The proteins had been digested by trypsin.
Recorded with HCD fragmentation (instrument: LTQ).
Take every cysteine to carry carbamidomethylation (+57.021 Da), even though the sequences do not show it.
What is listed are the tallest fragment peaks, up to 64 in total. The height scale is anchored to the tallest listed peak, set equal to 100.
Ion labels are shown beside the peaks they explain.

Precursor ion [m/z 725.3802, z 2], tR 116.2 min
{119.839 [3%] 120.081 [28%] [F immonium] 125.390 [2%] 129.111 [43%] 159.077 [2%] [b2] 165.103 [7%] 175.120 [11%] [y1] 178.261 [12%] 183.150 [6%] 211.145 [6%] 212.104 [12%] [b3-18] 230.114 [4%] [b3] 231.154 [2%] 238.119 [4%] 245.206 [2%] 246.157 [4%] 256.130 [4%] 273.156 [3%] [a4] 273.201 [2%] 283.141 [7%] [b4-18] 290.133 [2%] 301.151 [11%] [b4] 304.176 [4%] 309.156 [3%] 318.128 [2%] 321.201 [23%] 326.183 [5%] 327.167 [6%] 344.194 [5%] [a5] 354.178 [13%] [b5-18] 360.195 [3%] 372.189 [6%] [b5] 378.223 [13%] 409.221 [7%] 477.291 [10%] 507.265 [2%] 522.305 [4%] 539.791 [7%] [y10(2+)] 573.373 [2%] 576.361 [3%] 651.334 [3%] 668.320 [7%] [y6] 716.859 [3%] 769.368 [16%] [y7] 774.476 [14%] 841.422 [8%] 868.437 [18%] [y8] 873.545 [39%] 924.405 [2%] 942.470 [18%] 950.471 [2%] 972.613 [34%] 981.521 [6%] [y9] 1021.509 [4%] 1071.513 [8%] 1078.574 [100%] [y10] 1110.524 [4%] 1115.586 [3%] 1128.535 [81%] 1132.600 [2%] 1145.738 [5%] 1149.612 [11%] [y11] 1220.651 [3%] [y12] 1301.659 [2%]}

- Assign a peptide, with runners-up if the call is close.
  GTAAAPIVTGGFTMR, almost certain, 99%

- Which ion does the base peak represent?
  m/z 1078.574 is assigned as y10, that is, the last 10 residues (PIVTGGFTMR), charge 1+.

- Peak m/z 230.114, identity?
  The peak at m/z 230.114 belongs to b3, i.e. the first 3 residues (GTA), charge 1+.

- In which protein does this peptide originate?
  Hypothetical conserved protein (RHE_CH03849, Q2K3J0), residues 1940 to 1954.